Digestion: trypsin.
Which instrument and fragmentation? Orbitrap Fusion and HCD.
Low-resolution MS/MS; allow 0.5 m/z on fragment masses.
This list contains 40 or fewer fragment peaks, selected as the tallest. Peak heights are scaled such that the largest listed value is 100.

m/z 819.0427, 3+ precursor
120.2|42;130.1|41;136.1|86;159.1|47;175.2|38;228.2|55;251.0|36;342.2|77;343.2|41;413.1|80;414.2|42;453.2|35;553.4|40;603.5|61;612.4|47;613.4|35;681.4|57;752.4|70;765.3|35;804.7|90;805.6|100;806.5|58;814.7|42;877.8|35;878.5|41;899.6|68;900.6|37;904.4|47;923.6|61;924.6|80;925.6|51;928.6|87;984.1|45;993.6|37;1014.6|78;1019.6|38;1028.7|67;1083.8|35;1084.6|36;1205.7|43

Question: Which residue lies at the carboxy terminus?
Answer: The residue is arginine (R).

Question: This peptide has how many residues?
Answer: The peptide has 21 residues.

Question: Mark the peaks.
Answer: 175.2 -> y1, 553.4 -> y4, 681.4 -> y5, 752.4 -> y6, 899.6 -> y7, 1014.6 -> y8, 804.7 -> y13(2+), 877.8 -> y14(2+), 928.6 -> y15(2+), 1028.7 -> y17(2+), 159.1 -> b2, 1084.6 -> b19(2+), 120.2 -> imm F, 900.6 -> y7 isotope

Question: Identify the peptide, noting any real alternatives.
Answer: {"TGLQAETFSEDDFDFAQQHLR": 0.99}

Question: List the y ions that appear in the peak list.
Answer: y1, y4, y5, y6, y7, y8, y13, y14, y15 and y17.

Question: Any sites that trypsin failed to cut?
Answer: It has none.

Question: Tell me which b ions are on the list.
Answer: b2 and b19.